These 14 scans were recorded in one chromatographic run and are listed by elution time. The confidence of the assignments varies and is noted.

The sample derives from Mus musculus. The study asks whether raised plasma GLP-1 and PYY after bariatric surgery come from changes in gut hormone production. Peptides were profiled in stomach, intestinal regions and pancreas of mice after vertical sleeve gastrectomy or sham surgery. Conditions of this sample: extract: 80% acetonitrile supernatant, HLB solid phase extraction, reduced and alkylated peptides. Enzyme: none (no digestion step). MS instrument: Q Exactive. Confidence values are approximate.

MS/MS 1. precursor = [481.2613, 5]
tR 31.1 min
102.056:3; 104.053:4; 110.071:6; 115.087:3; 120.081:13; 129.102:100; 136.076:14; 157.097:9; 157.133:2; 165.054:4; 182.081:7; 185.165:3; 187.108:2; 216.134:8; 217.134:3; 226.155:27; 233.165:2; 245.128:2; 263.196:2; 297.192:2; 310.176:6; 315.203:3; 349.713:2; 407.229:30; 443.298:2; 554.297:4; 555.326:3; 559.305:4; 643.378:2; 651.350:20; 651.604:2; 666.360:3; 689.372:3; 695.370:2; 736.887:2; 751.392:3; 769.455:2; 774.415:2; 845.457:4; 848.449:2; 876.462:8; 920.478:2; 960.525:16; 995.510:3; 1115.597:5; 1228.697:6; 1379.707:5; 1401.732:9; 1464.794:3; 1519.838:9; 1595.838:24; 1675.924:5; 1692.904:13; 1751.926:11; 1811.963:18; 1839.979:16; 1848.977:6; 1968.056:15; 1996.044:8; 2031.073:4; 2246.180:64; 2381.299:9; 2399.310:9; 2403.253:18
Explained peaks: 182.081 y1 +Y, 310.176 y2 +K, 407.229 y3 +P, 554.297 y4 +F, 651.350 y5 +P, 1401.732 y11, 736.887 y12++ +A, 2246.180 y19, 157.097 b2 +GV, 1751.926 b16, 876.462 b16++, 1848.977 b17 +P, 1996.044 b18 +F, 129.102 a2, 216.134 a3, 1968.056 a18, 187.108 internal-VS, 217.134 internal-PF-CO, 226.155 internal-PK, 245.128 internal-PF, 297.192 internal-APK, 315.203 internal-VSK, 443.298 internal-SKVK, 751.392 internal-PKHKEM, 102.056 immonium E, 104.053 immonium M, 110.071 immonium H, 120.081 immonium F, 136.076 immonium Y
Proposed peptide: GVSKVKEAMAPKHKEMPFPKY - strong
Species: Bos taurus

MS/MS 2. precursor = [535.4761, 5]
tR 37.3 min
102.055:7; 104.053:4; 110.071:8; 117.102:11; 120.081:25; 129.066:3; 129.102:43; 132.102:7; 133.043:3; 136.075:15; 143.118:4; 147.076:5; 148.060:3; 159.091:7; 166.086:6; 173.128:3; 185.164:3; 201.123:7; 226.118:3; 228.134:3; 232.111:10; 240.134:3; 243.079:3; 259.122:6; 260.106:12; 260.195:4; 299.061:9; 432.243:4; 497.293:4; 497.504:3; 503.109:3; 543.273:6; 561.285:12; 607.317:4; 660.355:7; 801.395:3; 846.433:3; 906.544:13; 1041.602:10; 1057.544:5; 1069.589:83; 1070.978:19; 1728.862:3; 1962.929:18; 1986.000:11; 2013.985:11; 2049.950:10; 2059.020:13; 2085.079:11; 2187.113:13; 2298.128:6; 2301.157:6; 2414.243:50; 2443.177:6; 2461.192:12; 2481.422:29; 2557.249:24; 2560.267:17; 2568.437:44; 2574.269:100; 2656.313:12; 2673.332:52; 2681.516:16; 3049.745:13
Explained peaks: 132.102 y1 +L, 260.195 y2 +K, 432.243 y4 +GD, 561.285 y5 +E, 660.355 y6 +V, 846.433 y7 +W, 2059.020 y17, 2187.113 y18 +K, 2414.243 y20 +VQ, 2574.269 y21 +C(+57.02), 260.106 b2 +VC(+57.02), 801.395 b7, 2013.985 b16, 543.273 y5-H2O, 2298.128 y19-NH3, 2557.249 y21-NH3, 232.111 a2, 1986.000 a16, 2673.332 parent, 102.055 immonium E, 133.043 immonium C(cam), 159.091 immonium W
Proposed peptide: VC(+57.02)VQKGEKENRGWKQWVEGDKL - very strong
Species: Mus musculus

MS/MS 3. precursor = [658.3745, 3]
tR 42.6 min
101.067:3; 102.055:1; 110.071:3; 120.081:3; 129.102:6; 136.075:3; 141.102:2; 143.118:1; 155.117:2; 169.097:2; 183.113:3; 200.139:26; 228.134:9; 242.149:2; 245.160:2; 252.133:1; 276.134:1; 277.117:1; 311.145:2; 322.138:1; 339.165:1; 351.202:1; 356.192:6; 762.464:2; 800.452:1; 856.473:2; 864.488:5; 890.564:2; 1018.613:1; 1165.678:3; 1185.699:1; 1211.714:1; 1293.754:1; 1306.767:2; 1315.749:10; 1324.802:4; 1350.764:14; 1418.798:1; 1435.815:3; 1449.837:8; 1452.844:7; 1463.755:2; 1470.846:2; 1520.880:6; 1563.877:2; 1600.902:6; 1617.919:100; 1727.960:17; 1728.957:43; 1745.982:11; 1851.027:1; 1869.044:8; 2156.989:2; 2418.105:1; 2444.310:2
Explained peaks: 762.464 y6, 890.564 y7 +K, 1018.613 y8 +Q, 1165.678 y9 +F, 1293.754 y10 +Q, 1350.764 y11 +G, 1449.837 y12 +V, 1520.880 y13 +A, 1617.919 y14 +P, 1745.982 y15 +Q, 228.134 b2 +NI, 356.192 b3 +Q, 276.134 y2-H2O, 277.117 y2-NH3, 1600.902 y14-NH3, 1728.957 y15-NH3, 339.165 b3-NH3, 200.139 a2, 141.102 internal-PA-CO, 169.097 internal-PA, 242.149 internal-IQ, 120.081 immonium F
Proposed peptide: NIQPAVGQFQKARKLQF - very strong
Species: Mus musculus

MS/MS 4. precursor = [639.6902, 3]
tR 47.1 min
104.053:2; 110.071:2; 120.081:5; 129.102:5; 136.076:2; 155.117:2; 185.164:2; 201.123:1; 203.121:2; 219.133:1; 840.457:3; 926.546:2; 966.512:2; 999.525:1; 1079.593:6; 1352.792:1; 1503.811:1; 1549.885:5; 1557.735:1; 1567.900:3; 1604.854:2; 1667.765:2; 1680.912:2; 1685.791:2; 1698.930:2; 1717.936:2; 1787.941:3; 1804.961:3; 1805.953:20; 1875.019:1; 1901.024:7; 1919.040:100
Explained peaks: 219.133 y2 +LS, 926.546 b8, 1352.792 b12, 1567.900 b14 +QS, 1698.930 b15 +M, 201.123 y2-H2O, 1549.885 b14-H2O, 1680.912 b15-H2O, 185.164 a2, 104.053 immonium M
Proposed peptide: LVTRQSLQKAVQQSMLS - strong
Species: Mus musculus

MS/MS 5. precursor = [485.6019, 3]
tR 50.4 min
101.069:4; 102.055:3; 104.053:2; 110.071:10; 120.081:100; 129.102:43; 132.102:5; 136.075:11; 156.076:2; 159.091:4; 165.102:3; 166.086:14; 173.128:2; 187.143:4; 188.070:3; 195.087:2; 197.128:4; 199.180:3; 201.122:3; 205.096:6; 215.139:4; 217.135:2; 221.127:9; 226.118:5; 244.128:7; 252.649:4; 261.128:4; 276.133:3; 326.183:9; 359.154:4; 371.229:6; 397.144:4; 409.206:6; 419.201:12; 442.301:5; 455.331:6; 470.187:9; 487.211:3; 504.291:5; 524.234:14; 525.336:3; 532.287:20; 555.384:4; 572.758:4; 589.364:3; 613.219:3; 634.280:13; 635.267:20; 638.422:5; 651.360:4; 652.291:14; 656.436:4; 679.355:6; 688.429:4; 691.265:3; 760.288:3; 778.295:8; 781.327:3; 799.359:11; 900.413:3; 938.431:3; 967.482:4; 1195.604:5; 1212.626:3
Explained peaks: 166.086 y1 +F, 409.206 y3 +KD, 524.234 y4 +D, 652.291 y5 +Q, 799.359 y6 +F, 900.413 y7 +T, 442.301 b4, 555.384 b5 +I, 656.436 b6 +T, 634.280 y5-H2O, 635.267 y5-NH3, 638.422 b6-H2O, 187.143 internal-IT-CO, 197.128 internal-IT-H2O, 215.139 internal-IT, 244.128 internal-DK, 276.133 internal-FQ, 359.154 internal-DKD, 487.211 internal-QDKD, 101.069 immonium Q, 120.081 immonium F
Proposed peptide: VKITITFQDKDF - very strong
Species: Mus musculus

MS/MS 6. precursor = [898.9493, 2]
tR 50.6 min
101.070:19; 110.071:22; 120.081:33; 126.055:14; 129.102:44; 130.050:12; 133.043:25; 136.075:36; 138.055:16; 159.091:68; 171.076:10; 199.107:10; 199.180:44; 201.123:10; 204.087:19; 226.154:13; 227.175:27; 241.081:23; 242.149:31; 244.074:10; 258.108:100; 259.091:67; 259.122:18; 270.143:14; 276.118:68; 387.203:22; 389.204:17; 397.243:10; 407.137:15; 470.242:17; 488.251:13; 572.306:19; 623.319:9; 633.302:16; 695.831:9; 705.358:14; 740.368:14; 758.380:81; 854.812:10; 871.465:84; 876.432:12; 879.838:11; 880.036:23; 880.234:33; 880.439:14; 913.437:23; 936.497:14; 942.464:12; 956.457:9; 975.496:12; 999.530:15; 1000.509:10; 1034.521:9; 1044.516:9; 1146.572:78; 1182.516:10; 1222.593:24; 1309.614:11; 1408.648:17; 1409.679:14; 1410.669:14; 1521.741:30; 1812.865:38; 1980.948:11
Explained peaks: 276.118 y2 +QE, 389.204 y3 +I, 1146.572 y10, 1309.614 y11 +Y, 1410.669 y12 +T, 227.175 b2 +LI, 387.203 b3 +C(+57.02), 488.251 b4 +T, 1222.593 b11, 130.050 y1-H2O, 258.108 y2-H2O, 259.091 y2-NH3, 470.242 b4-H2O, 633.302 b5-H2O, 695.831 b12-H2O++, 199.180 a2, 226.154 internal-PK, 242.149 internal-IQ, 101.070 immonium Q, 133.043 immonium C(cam), 136.075 immonium Y, 159.091 immonium W
Proposed peptide: LIC(+57.02)TYPKSGTTWIQE - very strong
Species: Mus musculus

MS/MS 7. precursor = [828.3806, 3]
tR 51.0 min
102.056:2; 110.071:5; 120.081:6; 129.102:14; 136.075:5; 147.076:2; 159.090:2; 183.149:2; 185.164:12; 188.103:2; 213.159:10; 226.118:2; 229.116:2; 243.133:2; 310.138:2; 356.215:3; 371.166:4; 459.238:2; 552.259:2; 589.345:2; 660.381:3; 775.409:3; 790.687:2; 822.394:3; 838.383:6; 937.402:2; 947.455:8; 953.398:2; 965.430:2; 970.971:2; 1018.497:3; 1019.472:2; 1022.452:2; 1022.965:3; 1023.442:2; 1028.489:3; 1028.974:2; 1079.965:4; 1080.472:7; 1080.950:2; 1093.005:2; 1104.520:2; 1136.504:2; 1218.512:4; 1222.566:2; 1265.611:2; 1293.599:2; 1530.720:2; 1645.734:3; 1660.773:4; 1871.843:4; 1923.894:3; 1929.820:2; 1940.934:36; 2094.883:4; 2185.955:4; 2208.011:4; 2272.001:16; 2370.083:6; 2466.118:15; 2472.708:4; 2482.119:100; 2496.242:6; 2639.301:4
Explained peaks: 838.383 y6, 1940.934 y15, 970.971 y15++, 1028.489 y16++ +D, 1093.005 y17++ +E, 2370.083 y19 +GQ, 1265.611 b11, 1530.720 b13 +HQ, 1923.894 y15-NH3, 1019.472 y16-H2O++, 102.056 immonium E, 110.071 immonium H, 136.075 immonium Y, 159.090 immonium W
Proposed peptide: (+42.01)-AGQEDPVQREIHQDWANREY - strong
Species: Mus musculus

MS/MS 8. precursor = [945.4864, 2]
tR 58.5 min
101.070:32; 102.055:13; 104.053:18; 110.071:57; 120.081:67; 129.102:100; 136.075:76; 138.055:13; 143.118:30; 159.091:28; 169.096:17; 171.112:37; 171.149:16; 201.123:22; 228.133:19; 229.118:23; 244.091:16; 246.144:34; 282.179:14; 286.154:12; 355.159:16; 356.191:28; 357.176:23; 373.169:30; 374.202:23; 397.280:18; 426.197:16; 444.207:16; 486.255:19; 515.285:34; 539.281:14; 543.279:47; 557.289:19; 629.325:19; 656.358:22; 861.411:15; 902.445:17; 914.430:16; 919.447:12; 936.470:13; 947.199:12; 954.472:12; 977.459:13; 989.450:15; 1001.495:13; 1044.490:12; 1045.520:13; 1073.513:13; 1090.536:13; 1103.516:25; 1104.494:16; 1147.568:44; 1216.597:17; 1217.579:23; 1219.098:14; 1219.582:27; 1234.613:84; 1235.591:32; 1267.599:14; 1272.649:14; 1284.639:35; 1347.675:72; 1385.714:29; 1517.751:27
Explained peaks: 246.144 y2 +NL, 374.202 y3 +Q, 1090.536 y9, 1147.568 y10 +G, 1234.613 y11 +S, 1347.675 y12 +L, 171.112 b2 +AV, 373.169 b4 +SD, 543.279 b6 +GL, 656.358 b7 +L, 1385.714 b14, 228.133 y2-H2O, 229.118 y2-NH3, 356.191 y3-H2O, 357.176 y3-NH3, 1073.513 y9-NH3, 1216.597 y11-H2O, 1217.579 y11-NH3, 355.159 b4-H2O, 143.118 a2, 936.470 parent-H2O++, 101.070 immonium Q, 102.055 immonium E, 104.053 immonium M
Proposed peptide: AVSDGLLSGNEKITMQNL - very strong
Species: Mus musculus

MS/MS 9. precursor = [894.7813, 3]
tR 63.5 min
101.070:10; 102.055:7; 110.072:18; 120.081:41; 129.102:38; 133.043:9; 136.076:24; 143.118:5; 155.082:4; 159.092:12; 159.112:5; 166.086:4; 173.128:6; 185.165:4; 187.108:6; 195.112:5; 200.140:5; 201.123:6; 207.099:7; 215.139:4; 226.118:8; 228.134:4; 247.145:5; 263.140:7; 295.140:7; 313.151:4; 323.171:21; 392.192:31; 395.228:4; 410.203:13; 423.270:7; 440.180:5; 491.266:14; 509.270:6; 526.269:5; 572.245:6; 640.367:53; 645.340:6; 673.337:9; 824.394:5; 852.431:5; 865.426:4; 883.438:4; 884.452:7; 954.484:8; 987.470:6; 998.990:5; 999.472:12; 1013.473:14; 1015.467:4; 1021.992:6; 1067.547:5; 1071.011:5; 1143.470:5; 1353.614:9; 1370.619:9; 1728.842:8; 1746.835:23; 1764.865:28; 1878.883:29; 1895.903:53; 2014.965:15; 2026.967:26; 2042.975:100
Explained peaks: 640.367 y6, 1764.865 b15, 1895.903 b16 +M, 2042.975 b17 +F, 1021.992 b17++, 1143.470 b9-NH3, 572.245 b9-NH3++, 1353.614 b11-NH3, 824.394 b14-H2O++, 1878.883 b16-NH3, 1013.473 b17-NH3++, 101.070 a1, 159.112 internal-SV-CO, 173.128 internal-TV-CO, 187.108 internal-SV, 195.112 internal-PP, 201.123 internal-TV, 226.118 internal-QP, 295.140 internal-PQS-H2O, 313.151 internal-PQS, 323.171 internal-PPQ, 395.228 internal-PPTV, 410.203 internal-PPQS, 509.270 internal-PPQSV, 526.269 internal-PPTVM, 673.337 internal-PPTVMF, 110.072 immonium H, 120.081 immonium F, 159.092 immonium W
Proposed peptide: QSWMHQPHQPLPPTVMFPPQSVL - weak

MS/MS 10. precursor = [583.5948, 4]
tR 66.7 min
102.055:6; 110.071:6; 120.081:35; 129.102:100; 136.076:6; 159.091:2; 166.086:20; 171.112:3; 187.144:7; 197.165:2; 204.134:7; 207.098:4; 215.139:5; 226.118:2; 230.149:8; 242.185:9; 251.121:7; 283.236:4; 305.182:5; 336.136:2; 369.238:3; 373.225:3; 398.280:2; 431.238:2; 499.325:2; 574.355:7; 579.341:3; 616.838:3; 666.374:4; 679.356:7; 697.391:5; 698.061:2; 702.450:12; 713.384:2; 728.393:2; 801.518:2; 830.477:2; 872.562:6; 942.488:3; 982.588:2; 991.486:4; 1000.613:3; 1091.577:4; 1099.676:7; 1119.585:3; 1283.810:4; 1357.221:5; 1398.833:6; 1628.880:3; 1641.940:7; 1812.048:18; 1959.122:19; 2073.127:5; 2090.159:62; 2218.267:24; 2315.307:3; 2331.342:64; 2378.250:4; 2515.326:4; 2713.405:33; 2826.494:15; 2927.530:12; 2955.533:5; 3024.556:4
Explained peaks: 204.134 y2 +KG, 305.182 y3 +T, 574.355 y6 +GLV, 702.450 y7 +K, 801.518 y8 +V, 872.562 y9 +A, 1000.613 y10 +Q, 1099.676 y11 +V, 1283.810 y13 +AI, 1398.833 y14 +D, 1641.940 y16 +DK, 1812.048 y18 +GI, 1959.122 y19 +F, 2090.159 y20 +M, 697.391 y20+++, 2218.267 y21 +K, 242.185 b2 +LK, 373.225 b3 +M, 1119.585 b10, 616.838 b11++ +I, 666.374 b12++ +V, 499.325 y5-H2O, 2073.127 y20-NH3, 579.341 parent-NH3++++, 2331.342 parent, 171.112 internal-GI, 230.149 internal-TK, 336.136 internal-MFG, 120.081 immonium F
Proposed peptide: LKMFGIDKDAIVQAVKGLVTKG - very strong
Species: Mus musculus

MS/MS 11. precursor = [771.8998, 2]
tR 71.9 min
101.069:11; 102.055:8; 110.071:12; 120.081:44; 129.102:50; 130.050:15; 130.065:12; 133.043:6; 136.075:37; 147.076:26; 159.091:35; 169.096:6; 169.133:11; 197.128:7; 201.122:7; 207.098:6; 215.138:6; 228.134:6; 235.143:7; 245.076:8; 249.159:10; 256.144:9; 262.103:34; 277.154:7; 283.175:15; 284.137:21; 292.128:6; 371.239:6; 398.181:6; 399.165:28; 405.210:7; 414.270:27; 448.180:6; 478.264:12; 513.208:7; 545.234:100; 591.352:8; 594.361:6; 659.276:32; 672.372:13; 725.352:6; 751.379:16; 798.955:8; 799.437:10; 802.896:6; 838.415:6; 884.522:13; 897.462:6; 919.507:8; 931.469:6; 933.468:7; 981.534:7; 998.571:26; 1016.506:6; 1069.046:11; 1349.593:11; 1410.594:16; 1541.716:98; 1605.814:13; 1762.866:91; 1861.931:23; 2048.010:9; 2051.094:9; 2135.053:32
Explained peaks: 147.076 y1 +Q, 262.103 y2 +D, 448.180 y3 +W, 545.234 y4 +P, 659.276 y5 +N, 277.154 b2 +LY, 405.210 b3 +Q, 672.372 b6 +GPI, 884.522 b8 +VL, 998.571 b9 +N, 130.050 y1-NH3, 245.076 y2-NH3, 981.534 b9-NH3, 249.159 a2, 398.181 internal-NPW, 399.165 internal-PWD, 513.208 internal-NPWD, 101.069 immonium Q, 136.075 immonium Y, 159.091 immonium W
Proposed peptide: LYQGPIVLNPWDQ - very strong
Species: Bos taurus

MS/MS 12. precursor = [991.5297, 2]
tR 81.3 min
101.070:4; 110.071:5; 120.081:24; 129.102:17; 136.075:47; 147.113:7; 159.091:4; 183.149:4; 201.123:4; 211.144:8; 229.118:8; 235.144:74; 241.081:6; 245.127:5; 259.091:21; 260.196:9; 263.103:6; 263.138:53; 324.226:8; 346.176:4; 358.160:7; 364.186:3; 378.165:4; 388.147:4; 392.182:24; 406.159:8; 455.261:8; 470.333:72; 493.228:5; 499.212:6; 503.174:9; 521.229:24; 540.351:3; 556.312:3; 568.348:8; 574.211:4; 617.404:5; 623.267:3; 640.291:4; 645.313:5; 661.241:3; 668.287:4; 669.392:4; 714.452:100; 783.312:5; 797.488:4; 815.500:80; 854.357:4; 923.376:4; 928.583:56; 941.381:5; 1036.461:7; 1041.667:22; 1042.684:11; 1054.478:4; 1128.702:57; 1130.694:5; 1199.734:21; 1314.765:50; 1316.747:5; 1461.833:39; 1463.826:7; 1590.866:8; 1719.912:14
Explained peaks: 147.113 y1 +K, 260.196 y2 +L, 470.333 y4 +PL, 617.404 y5 +F, 714.452 y6 +P, 815.500 y7 +T, 928.583 y8 +L, 1041.667 y9 +L, 1128.702 y10 +S, 1199.734 y11 +A, 1314.765 y12 +D, 1461.833 y13 +F, 1590.866 y14 +E, 1719.912 y15 +E, 263.138 b2 +YV, 392.182 b3 +E, 521.229 b4 +E, 668.287 b5 +F, 783.312 b6 +D, 854.357 b7 +A, 941.381 b8 +S, 1054.478 b9 +L, 129.102 y1-H2O, 797.488 y7-H2O, 245.127 b2-H2O, 923.376 b8-H2O, 1036.461 b9-H2O, 235.144 a2, 364.186 a3, 493.228 a4, 640.291 a5, 183.149 internal-PL-CO, 201.123 internal-SL, 211.144 internal-PL, 229.118 internal-VE, 241.081 internal-EE-H2O, 259.091 internal-EE, 263.103 internal-FD, 324.226 internal-PLL, 346.176 internal-TPF, 358.160 internal-VEE, 388.147 internal-EEF-H2O, 406.159 internal-EEF, 455.261 internal-PFPL, 568.348 internal-PFPLL, 120.081 immonium F, 136.075 immonium Y
Proposed peptide: YVEEFDASLLTPFPLLK - very strong

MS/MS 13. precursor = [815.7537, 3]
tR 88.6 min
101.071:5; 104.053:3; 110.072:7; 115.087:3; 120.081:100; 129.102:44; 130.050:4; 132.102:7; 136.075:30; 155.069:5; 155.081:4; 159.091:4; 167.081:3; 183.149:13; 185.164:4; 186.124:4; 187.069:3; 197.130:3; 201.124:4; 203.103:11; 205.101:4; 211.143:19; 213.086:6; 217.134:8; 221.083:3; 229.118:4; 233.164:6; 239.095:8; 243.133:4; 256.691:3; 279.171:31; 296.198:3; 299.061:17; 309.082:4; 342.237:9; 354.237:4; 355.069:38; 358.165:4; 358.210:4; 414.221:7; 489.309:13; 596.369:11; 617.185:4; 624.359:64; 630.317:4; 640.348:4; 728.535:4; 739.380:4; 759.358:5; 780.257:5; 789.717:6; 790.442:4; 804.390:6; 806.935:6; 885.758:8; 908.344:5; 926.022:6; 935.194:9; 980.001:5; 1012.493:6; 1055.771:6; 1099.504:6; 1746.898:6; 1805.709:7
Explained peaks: 132.102 y1 +L, 279.171 y2 +F, 489.309 y4 +PL, 790.442 y7 +GPF, 414.221 b3 +RWA, 624.359 b5 +PI, 1099.504 b9, 358.210 internal-FPL, 104.053 immonium M, 120.081 immonium F, 159.091 immonium W
Proposed peptide: RWAPIPC(+57.02)SMLENSLGPFPLFL - strong
Species: Mus musculus

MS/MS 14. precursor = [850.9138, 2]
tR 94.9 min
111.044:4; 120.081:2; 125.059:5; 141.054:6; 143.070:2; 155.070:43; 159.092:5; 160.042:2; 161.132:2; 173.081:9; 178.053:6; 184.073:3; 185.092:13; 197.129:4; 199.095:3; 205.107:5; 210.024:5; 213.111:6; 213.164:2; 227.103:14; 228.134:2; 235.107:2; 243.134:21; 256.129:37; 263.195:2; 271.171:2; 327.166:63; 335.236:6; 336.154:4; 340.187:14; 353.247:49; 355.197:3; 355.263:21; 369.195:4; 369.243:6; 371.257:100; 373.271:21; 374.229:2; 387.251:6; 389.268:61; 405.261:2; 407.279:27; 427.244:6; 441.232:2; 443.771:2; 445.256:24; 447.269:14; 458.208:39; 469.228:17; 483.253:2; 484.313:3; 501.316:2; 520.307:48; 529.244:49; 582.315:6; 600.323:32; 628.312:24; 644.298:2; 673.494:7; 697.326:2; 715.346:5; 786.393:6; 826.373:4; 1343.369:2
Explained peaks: 374.229 y3 +LEL, 600.323 y5 +PE, 786.393 y6 +W, 185.092 b2 +(+42.01)-AA, 256.129 b3 +A, 327.166 b4 +A, 458.208 b5 +M, 529.244 b6 +A, 628.312 b7 +V, 715.346 b8 +S, 243.134 y2-H2O, 582.315 y5-H2O, 697.326 b8-H2O, 826.373 b9-H2O, 228.134 a3, 340.187 internal-PEL, 469.228 internal-PELE, 159.092 immonium W
Proposed peptide: (+42.01)-AAAAMAVSEAWPELEL - very strong
Species: Mus musculus